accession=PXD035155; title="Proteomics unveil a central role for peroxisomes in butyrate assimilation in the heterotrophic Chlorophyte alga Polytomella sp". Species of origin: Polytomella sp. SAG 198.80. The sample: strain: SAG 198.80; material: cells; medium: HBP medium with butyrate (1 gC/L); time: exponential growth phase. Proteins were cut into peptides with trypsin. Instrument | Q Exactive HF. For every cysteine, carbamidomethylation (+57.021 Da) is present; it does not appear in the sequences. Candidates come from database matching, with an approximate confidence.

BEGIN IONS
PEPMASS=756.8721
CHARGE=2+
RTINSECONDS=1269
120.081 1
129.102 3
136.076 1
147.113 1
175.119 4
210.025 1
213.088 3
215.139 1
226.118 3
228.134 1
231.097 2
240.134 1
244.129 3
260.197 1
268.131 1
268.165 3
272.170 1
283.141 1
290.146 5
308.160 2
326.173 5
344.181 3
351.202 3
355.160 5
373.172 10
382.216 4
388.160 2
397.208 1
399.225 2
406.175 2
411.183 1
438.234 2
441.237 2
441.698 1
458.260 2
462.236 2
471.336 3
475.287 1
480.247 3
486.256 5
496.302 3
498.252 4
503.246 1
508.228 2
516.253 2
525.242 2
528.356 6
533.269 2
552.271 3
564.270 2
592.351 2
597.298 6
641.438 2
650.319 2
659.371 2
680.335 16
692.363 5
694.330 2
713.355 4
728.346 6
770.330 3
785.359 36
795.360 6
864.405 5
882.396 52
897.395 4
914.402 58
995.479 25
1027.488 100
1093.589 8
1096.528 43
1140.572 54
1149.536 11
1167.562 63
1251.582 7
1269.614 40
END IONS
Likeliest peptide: DKEILEGMGTTYR (confident)
Elemental formula: C64H105N17O23S; Theoretical neutral mass: 1511.7290 Da; Mass error: +0.4 ppm; Explained intensity: 48%; Residues the ladder does not order: D1-K2, G9-Y12
Peaks accounted for: 1027.488 -> y9 | 914.402 -> y8 | 1140.572 -> y10 | 1269.614 -> y11 | 785.359 -> y7 | 373.172 -> b3 | 597.298 -> y5 | 728.346 -> y6 | 355.160 -> b3-H2O | 486.256 -> b4 | 175.119 -> y1 | 226.118 -> b2-H2O | 244.129 -> b2 | 458.260 -> a4 | 136.076 -> immonium Y